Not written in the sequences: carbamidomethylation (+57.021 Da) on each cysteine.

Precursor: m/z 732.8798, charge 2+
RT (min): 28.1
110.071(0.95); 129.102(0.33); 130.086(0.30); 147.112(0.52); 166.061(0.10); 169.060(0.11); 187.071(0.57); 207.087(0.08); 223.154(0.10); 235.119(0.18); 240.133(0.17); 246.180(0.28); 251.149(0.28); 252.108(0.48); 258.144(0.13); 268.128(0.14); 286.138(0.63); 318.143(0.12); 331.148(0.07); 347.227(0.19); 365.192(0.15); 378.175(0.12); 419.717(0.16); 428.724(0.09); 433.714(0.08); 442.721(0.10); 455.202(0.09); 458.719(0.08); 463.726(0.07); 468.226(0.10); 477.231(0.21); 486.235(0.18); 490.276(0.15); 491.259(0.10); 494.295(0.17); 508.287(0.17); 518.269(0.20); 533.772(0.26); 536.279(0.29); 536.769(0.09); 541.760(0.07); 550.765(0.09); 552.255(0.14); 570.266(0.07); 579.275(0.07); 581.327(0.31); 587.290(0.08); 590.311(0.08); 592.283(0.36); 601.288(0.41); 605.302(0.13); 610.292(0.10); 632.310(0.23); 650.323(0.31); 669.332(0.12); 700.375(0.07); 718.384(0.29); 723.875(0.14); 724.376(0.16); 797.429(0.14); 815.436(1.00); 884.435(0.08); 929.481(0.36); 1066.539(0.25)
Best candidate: EGVLHNPHSFTVK
Probability correct: 0.99
Molecular formula: C66H101N19O19; Monoisotopic mass: 1463.7521 Da; Error: -4.8 ppm; Share of listed intensity explained: 82%; Bonds covered: 11 of 12; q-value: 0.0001; Protein match: Rhamnogalacturonan lyase domain-containing protein (NITMOv2_3655, A0A0K2GHF5); Position in protein: 143-155; Neutral mass: 1463.745 Da
Fragment matches:
* 147.112 = y1
* 246.180 = y2
* 347.227 = y3
* 494.295 = y4
* 581.327 = y5
* 718.384 = y6
* 815.436 = y7
* 929.481 = y8
* 1066.539 = y9
* 533.772 = y9²⁺
* 590.311 = y10²⁺
* 187.071 = b2
* 286.138 = b3
* 536.279 = b5
* 650.323 = b6
* 884.435 = b8
* 442.721 = b8²⁺
* 486.235 = b9²⁺
* 610.292 = b11²⁺
* 129.102 = y1-H2O
* 130.086 = y1-NH3
* 700.375 = y6-H2O
* 797.429 = y7-H2O
* 169.060 = b2-H2O
* 268.128 = b3-H2O
* 518.269 = b5-H2O
* 632.310 = b6-H2O
* 433.714 = b8-H2O²⁺
* 477.231 = b9-H2O²⁺
* 550.765 = b10-H2O²⁺
* 601.288 = b11-H2O²⁺
* 258.144 = a3
* 508.287 = a5
* 723.875 = precursor-H2O²⁺
* 223.154 = LH-CO internal
* 235.119 = PH internal
* 251.149 = LH internal
* 252.108 = HN internal
* 365.192 = LHN internal
* 570.266 = PHSFT internal
* 669.332 = PHSFTV internal
* 110.071 = immonium H
* 724.376 = precursor-H2O²⁺ M+1

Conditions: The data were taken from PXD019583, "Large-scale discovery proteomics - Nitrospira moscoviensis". The sample derives from Nitrospira moscoviensis. Sample conditions: run type: fraction series; strain: M-1; genome: NZ_CP011801.1; material: cells; medium: NOB mineral salts medium with nitrite; setting: membrane bioreactor, steady state; extract: soluble protein fraction, high pH reversed-phase fractionated; fraction: high pH fraction 4. Proteolysis was carried out with trypsin. Instrument used: Q Exactive.